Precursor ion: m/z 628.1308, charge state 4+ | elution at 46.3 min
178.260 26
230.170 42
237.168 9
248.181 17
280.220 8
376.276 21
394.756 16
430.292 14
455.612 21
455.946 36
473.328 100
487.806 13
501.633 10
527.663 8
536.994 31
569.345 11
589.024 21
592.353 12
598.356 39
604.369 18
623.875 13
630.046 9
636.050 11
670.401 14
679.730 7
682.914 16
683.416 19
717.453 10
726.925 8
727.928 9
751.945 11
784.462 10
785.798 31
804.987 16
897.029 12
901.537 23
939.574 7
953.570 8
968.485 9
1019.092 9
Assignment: (tmt)-K(tmt)SNVSYK(tmt)NPSLMPK(tmt) 0.99
Elemental formula: C102[13C]16H197N23[15N]4O29S; Error: +1.3 ppm; Intensity explained: 55%; Bond coverage: 7 of 13; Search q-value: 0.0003; Measured neutral mass: 2508.494 Da; Order not shown by the fragments: K1-N3, V4-S5, Y6-N8, P9-S10
Interpreted peaks: 376.28 = y1; 473.33 = y2; 237.17 = y2^2; 604.37 = y3; 717.45 = y4; 901.54 = y6; 394.76 = b3^2; 487.81 = b5^2; 804.99 = b8^2; 536.99 = b8^3; 897.03 = b10^2; 598.36 = b10^3; 953.57 = b11^2; 636.05 = b11^3; 1019.09 = b12^2; 679.73 = b12^3; 623.88 = precursor-NH3^4; 230.17 = tag ion

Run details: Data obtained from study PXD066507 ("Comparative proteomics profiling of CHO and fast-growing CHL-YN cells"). Species: Cricetulus griseus. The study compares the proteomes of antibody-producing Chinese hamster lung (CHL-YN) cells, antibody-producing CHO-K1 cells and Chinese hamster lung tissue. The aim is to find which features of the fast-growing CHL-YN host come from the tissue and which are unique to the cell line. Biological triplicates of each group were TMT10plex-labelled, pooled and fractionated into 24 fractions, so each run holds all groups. Conditions of this sample: tmt channels: CHO-K1-IgG cells, CHL-YN-IgG cells, lung tissue (triplicates); fraction: 23. The protease used was trypsin. Spectra were acquired by HCD fragmentation; the instrument was Orbitrap Fusion Lumos.